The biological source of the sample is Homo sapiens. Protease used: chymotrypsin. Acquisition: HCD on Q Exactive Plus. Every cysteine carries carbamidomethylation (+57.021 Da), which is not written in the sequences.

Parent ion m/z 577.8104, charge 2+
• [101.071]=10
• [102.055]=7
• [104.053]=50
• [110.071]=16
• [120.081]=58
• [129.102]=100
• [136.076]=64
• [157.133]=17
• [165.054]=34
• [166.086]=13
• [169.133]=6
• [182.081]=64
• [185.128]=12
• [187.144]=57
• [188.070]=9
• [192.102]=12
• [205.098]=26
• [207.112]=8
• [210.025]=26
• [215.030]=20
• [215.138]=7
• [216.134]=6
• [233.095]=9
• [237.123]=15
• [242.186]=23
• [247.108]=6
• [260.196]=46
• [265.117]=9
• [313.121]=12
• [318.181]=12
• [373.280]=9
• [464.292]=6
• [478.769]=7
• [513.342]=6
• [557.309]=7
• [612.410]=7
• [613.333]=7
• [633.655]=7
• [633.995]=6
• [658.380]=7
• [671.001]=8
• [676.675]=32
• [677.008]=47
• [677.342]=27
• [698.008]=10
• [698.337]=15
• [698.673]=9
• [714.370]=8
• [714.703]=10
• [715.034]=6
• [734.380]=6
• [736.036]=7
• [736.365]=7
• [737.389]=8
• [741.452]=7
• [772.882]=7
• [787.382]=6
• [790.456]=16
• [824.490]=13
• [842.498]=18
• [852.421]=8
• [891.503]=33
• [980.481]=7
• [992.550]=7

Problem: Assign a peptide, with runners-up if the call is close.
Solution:
- LASKLVETMY - almost certain, 99%

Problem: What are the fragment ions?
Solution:
102.055: imm E
104.053: imm M
136.076: imm Y
157.133: a2
182.081: y1
185.128: b2
313.121: y2
513.342: b5
612.410: b6
741.452: b7
824.490: b8-H2O
842.498: b8

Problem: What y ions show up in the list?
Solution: y1 and y2.

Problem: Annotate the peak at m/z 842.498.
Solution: You are looking at b8 at m/z 842.498, which corresponds to the first 8 residues (LASKLVET), charge 1+.

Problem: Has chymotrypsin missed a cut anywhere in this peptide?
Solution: Yes, 2: after L1 and L5.

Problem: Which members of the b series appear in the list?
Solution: b2, b5, b6, b7 and b8.